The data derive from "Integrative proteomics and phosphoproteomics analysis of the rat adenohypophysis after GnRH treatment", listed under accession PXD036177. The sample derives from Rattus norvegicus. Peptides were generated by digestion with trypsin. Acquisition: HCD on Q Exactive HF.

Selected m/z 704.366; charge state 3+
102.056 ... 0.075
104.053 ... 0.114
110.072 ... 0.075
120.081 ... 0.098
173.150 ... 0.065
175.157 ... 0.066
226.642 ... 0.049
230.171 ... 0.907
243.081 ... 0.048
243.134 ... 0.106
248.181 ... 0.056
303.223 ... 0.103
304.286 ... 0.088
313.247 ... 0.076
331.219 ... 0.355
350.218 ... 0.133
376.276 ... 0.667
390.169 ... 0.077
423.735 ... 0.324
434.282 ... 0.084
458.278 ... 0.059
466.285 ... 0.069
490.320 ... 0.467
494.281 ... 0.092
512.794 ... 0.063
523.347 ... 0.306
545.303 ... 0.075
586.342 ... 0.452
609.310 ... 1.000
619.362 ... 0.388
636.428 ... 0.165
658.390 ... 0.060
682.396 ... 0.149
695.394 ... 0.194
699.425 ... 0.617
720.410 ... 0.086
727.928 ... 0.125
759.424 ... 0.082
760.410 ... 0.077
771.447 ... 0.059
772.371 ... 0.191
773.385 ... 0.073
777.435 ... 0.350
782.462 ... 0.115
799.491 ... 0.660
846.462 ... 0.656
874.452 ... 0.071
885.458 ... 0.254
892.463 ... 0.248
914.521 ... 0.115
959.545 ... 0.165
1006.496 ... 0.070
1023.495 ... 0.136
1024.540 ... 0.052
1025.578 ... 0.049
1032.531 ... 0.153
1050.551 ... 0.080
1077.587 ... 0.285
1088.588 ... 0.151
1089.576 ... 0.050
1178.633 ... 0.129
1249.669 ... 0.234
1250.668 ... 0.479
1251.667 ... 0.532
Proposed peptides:
#1 [TMT6plex]-IDQLM[Oxidation]IEMDGTENK[TMT6plex] [almost certain, 99%]
Mods: a TMT 6/10/11-plex tag on the N-terminus, oxidation on M5 and a TMT 6/10/11-plex tag on K14
Elemental formula: C83[13C]8H153N19[15N]2O31S2
Calculated monoisotopic mass: 2110.0692 Da
Bond coverage: 12 of 13
Neutral mass: 2110.076 Da
Residues the ladder does not order: I1-D2
Assignments: y1 = 376.276, y2 = 490.320, y3 = 619.362, y4 = 720.410, y5 = 777.435, y6 = 892.463, y7 = 1023.495, b2 = 458.278, b3 = 586.342, b4 = 699.425, b5 = 846.462, b6 = 959.545, b7 = 1088.588, y5-H2O = 759.424, y5-NH3 = 760.410, y6-H2O = 874.452, b4-NH3 = 682.396, b5-CH4SO = 782.462, internal M[Oxidation]IE = 390.169, Imm-E = 102.056, Imm-M = 104.053, whole tag = 230.171
Likely also present: [TMT6plex]-TYDYLFK[TMT6plex]/2 at m/z 704.40, with b2 = 494.281, y2 = 523.347, b3 = 609.310, y3 = 636.428, b4 = 772.371, y4 = 799.491, b5 = 885.458, y5 = 914.521, b6 = 1032.531, y6 = 1077.587